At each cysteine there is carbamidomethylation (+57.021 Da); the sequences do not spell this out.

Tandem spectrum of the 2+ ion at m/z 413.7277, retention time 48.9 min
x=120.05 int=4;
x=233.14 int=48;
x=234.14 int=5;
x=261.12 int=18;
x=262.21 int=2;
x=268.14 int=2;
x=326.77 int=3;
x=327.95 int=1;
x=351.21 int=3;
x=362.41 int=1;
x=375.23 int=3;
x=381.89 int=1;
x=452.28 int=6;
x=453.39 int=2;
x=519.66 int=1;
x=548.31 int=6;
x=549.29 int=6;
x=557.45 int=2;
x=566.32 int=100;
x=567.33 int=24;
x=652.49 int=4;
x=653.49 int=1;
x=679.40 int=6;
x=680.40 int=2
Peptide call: FINTFGK (99%)
Elemental formula: C40H59N9O10 | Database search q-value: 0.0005 | Protein match: Small ribosomal subunit protein bS18 (rpsR, Q600Z8) | Location: 35-41 | Protein's organism: Mesomycoplasma hyopneumoniae | Order taken from the database: F5-G6
Ions assigned:
233.14	a2
261.12	b2
351.21	y3
375.23	b3
452.28	y4
453.39	y4+i
548.31	y5-18
566.32	y5
567.33	y5+i
679.40	y6
680.40	b6

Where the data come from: The study's record names Mesomycoplasma hyopneumoniae 232 and Mycoplasma feriruminatoris. Proteins were subjected to digestion with trypsin. Precursors were fragmented using CID; instrument: LTQ Orbitrap Velos. Fragment masses are of low resolution, good to about 0.5 m/z.